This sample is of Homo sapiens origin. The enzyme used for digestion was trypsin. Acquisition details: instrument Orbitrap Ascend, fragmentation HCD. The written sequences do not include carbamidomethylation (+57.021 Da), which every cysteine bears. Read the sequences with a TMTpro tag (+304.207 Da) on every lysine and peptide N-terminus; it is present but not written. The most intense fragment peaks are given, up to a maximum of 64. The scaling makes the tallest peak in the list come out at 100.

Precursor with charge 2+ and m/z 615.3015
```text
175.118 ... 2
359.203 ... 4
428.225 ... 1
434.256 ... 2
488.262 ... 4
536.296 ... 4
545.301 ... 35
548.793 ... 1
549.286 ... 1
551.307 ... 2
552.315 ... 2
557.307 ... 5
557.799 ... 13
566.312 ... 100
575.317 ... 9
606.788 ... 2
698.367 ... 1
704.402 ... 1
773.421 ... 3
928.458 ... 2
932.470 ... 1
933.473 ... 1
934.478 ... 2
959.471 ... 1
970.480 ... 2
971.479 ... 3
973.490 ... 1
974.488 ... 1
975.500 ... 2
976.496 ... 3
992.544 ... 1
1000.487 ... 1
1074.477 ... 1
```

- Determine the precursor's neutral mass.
  The value is 1228.588 Da, the product of (m/z − 1.00728) and 2.

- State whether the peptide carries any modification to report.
  The answer is yes: phosphorylation on S4.

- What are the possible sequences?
  ENRS(+79.97)PSR
How sure: good, 95%

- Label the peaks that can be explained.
  m/z 175.118: y1
m/z 359.203: y3
m/z 428.225: y4-H3PO4
m/z 434.256: b1
m/z 566.312: p-H3PO4 2+
m/z 606.788: p-NH3 2+
m/z 698.367: y6-H3PO4
m/z 704.402: b3
m/z 773.421: b4-H3PO4

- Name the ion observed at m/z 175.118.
  What appears at m/z 175.118 is y1, namely the last residue (R), charge 1+.

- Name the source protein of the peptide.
  Serine/threonine-protein kinase PRP4 homolog (PRP4K, Q13523), residues 338 to 344.